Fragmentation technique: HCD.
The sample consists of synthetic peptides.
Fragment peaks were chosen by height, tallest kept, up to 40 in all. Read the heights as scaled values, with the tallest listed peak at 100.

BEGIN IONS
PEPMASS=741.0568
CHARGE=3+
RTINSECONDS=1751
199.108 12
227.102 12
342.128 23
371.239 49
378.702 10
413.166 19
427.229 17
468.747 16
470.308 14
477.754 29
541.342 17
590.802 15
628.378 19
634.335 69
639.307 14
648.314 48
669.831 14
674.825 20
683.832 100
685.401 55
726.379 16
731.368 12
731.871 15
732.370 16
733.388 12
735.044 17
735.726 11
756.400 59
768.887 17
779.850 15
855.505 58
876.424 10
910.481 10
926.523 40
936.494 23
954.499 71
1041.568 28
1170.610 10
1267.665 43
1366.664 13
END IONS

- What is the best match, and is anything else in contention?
  RKPASSEPTPEDALGGSAVPVR (0.99)

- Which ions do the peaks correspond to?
  199.108: internal PT, 227.102: internal EP, 342.128: internal PED, 371.239: y3, 378.702: b7^2, 413.166: internal PEDA, 427.229: b8^2, 468.747: b9-H2O^2, 470.308: y4, 477.754: b9^2, 541.342: y5, 590.802: b11^2, 628.378: y6, 634.335: y13^2, 639.307: b12-H2O^2, 648.314: b12^2, 674.825: b13-H2O^2, 683.832: b13^2, 685.401: y7, 731.368: b14-H2O^2, 731.871: b14-H2O^2 M+1, 732.370: b14-H2O^2 M+2, 733.388: y15^2, 756.400: b7, 768.887: b15^2, 855.505: y9, 876.424: b18^2, 936.494: b9-H2O, 954.499: b9, 1041.568: y11, 1170.610: y12, 1267.665: y13, 1366.664: b13

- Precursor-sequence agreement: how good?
  Computed m/z 741.0572, giving -0.6 ppm error.

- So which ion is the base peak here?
  m/z 683.832 is assigned as b13^2, that is, the first 13 residues (RKPASSEPTPEDA), charge 2+.

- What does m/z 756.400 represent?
  The ion observed at m/z 756.400 is b7. It represents the first 7 residues (RKPASSE), charge 1+.

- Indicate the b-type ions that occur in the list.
  b7, b8, b9, b11, b12, b13, b15 and b18.